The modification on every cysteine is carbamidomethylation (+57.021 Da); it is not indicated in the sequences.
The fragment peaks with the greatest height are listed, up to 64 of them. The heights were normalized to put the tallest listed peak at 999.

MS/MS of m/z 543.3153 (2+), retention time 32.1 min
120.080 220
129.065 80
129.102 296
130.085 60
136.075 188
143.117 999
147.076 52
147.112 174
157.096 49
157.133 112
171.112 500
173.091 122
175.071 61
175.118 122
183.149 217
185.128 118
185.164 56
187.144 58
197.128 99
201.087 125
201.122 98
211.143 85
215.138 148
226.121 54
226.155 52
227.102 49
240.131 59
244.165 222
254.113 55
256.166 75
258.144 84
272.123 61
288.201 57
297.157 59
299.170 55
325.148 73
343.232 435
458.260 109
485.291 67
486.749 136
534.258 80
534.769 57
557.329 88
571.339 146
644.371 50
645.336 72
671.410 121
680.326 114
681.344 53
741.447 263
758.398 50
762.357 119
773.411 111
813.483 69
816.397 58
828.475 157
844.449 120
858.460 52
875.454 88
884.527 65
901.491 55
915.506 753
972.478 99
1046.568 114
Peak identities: 147.112 y1 +K; 343.232 y3 +PV; 458.260 y4 +D; 571.339 y5 +I; 741.447 y7 +GI; 828.475 y8 +S; 915.506 y9 +S; 171.112 b2 +AV; 258.144 b3 +S; 129.102 y1-H2O; 130.085 y1-NH3; 240.131 b3-H2O; 143.117 a2; 147.076 internal SS-CO; 175.071 internal SS; 197.128 internal PV
Proposed peptide: AVSSGIIDPVK, probability 99%
Monoisotopic mass: 1084.6128 Da
Error: +3.0 ppm
Explained intensity: 49%
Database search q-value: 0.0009
Observed mass: 1084.616 Da

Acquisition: The sample comes from Caenorhabditis elegans. Conditions of this sample: material: embryos; treatment: heat stress (26 °C); extract: GFP-Trap immunoprecipitation. Proteins were proteolysed with trypsin. Measured on Orbitrap Exploris 480 (HCD).